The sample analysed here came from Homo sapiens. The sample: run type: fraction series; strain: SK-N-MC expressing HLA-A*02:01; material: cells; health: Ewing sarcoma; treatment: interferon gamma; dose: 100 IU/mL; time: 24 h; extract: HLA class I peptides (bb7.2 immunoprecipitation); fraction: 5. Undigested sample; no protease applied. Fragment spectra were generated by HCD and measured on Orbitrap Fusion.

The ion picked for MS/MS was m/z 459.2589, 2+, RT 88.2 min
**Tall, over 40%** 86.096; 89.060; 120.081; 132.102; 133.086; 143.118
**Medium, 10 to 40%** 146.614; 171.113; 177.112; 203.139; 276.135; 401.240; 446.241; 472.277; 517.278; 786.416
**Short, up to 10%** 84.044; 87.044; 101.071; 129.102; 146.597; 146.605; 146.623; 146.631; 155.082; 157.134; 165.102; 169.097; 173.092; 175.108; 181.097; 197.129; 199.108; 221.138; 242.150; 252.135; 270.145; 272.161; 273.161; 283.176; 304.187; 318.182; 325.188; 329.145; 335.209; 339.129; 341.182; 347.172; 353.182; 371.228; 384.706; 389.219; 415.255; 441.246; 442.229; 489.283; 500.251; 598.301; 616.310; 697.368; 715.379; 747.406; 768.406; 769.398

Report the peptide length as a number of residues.
It has 9 residues.

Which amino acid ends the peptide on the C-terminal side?
Residue: leucine or isoleucine (L/I).

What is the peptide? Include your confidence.
GLFQAPTAL
Reliability: 99%

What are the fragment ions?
{"86.096": "immonium L/I", "132.102": "y1", "120.081": "immonium F", "143.118": "a2", "401.240": "y4", "472.277": "y5", "786.416": "b8", "276.135": "FQ internal", "203.139": "y2", "171.113": "b2", "517.278": "b5", "446.241": "b4", "181.097": "PT-H2O internal", "252.135": "APT-H2O internal", "318.182": "b3", "715.379": "b7", "199.108": "PT internal", "270.145": "APT internal", "768.406": "b8-H2O", "500.251": "b5-NH3", "347.172": "FQA internal", "101.071": "immonium Q", "173.092": "TA internal", "389.219": "LFQ internal", "341.182": "APTA internal", "697.368": "b7-H2O", "489.283": "a5", "155.082": "TA-H2O internal", "84.044": "immonium Q-NH3", "169.097": "AP internal", "747.406": "y7", "304.187": "y3"}

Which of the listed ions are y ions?
y1, y2, y3, y4, y5 and y7.

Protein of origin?
2-oxoglutarate and iron-dependent oxygenase domain-containing protein 2 (OGFOD2, Q6N063), residues 260 to 268.

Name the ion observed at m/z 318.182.
m/z 318.182 is identified as b3, representing the first 3 residues (GLF), charge 1+.

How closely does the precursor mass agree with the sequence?
Error in ppm: +1.6 (calculated m/z 459.2582).